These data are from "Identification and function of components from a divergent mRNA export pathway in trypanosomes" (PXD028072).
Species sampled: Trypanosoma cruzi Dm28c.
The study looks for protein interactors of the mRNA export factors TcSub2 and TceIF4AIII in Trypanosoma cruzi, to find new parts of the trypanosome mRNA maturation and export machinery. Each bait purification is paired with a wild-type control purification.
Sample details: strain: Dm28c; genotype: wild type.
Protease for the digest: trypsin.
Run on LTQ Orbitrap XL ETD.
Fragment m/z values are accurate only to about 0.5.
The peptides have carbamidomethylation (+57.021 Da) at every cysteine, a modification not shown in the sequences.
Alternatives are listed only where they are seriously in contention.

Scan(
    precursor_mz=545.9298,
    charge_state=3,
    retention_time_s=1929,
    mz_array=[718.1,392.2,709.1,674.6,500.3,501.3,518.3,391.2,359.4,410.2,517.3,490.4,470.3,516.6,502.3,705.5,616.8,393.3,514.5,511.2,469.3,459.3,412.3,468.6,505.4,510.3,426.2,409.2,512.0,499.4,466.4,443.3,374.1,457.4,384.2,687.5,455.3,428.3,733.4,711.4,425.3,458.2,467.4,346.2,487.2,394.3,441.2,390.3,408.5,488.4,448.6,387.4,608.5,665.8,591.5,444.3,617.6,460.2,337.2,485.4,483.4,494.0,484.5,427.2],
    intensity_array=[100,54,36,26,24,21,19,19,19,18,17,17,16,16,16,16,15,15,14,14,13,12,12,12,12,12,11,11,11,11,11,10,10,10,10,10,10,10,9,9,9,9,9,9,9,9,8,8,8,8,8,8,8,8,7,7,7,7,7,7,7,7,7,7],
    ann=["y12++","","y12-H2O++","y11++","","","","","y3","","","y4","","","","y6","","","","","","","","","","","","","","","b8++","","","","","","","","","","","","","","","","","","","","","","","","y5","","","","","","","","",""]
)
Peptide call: SNSDERLENTMIAR (prob. 0.98)
Mods: none
Formula: C64H110N22O26S
Precursor error: -0.4 ppm
Matched intensity: 26%
Bonds covered: 6 of 13
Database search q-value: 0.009
Species: Trypanosoma cruzi
Neutral mass: 1634.768 Da